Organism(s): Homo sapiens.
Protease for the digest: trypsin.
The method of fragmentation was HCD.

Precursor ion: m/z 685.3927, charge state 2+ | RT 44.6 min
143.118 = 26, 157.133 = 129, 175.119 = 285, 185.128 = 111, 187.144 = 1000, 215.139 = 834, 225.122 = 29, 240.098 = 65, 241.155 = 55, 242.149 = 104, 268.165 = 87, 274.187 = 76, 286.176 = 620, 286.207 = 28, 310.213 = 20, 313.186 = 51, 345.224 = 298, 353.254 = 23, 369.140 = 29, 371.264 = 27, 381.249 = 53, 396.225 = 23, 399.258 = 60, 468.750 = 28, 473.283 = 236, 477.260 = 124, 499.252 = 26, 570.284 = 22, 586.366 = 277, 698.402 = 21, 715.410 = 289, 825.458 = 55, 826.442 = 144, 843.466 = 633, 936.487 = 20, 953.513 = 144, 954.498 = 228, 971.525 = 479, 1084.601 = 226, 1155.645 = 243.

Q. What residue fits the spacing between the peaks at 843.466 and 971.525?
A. Between the peaks lies a gap of 128.059, matching glutamine (Q), for which the residue mass is 128.059.

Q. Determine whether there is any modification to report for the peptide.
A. Yes; deamidation on Q7.

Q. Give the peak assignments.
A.
| m/z | ion |
|---|---|
| 175.119 | y1+ |
| 274.187 | y2+ |
| 345.224 | y3+ |
| 473.283 | y4+ |
| 586.366 | y5+ |
| 715.410 | y6+ |
| 843.466 | y7+ |
| 971.525 | y8+ |
| 1084.601 | y9+ |
| 1155.645 | y10+ |
| 215.139 | b2+ |
| 286.176 | b3+ |
| 399.258 | b4+ |
| 826.442 | y7-NH3+ |
| 954.498 | y8-NH3+ |
| 268.165 | b3-H2O+ |
| 381.249 | b4-H2O+ |
| 187.144 | a2+ |
| 371.264 | a4+ |
| 157.133 | int LA-CO |
| 185.128 | int LA |
| 242.149 | int LQ |
| 313.186 | int ALQ |
| 499.252 | int LQQQ(deam) |

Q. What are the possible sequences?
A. TLALQQQ(deam)LQAVR - 99%

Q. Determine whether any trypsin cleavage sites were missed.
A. Count: 0.